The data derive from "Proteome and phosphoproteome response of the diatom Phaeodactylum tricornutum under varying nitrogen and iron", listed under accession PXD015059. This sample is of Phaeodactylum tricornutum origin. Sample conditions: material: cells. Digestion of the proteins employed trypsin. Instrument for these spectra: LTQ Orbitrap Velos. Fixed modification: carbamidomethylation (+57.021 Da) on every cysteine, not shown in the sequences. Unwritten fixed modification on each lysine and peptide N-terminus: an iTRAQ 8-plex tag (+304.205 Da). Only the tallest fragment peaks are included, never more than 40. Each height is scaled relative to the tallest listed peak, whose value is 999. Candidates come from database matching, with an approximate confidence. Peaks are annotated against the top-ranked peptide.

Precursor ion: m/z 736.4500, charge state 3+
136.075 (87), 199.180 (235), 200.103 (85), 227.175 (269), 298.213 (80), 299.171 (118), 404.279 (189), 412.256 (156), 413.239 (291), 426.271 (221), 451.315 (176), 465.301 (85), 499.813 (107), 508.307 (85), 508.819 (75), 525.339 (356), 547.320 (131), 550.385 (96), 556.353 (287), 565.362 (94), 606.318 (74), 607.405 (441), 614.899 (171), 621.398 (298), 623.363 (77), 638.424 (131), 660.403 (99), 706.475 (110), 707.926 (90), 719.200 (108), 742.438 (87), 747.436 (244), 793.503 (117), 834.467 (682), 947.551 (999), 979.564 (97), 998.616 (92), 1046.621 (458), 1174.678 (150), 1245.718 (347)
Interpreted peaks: y1 451.315, y2 550.385, y3 607.405, y4 706.475, y5 793.503, y7 979.564, b1 404.279, y9-NH3 1174.678, b7-H2O 998.616
Possible identities: {"VPTTLLSIVDASVGVK": "90%"}
Molecular formula: C86[13C]14H175N23[15N]2O29 | Monoisotopic mass: 2206.3398 Da | Error: -5.3 ppm | Share of listed intensity explained: 18% | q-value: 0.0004 | Protein's organism: Phaeodactylum tricornutum | Measured neutral mass: 2206.328 Da